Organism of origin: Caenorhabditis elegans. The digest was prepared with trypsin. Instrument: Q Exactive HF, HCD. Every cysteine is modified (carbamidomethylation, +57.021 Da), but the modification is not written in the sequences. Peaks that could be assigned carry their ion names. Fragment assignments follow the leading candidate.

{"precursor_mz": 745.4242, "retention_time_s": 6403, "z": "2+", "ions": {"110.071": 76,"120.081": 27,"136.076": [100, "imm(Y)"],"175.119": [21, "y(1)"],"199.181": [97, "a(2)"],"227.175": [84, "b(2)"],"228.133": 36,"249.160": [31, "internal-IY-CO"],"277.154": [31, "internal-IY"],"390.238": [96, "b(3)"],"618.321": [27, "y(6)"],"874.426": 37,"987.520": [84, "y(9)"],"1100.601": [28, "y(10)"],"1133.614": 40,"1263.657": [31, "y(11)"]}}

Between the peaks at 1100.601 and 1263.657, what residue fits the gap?
Observed difference: 163.056. Matching residue: tyrosine (Y). Residue mass: 163.063.

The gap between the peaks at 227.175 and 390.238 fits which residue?
For a gap of 163.063, the match is tyrosine (Y), with residue mass 163.063.

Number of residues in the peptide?
The peptide has 13 residues.

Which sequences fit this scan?
LIYIIQQGESIGR 99%

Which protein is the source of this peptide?
Probable coatomer subunit gamma (copg-1, Q22498), residues 47 to 59.

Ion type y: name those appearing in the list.
y1, y6, y9, y10 and y11.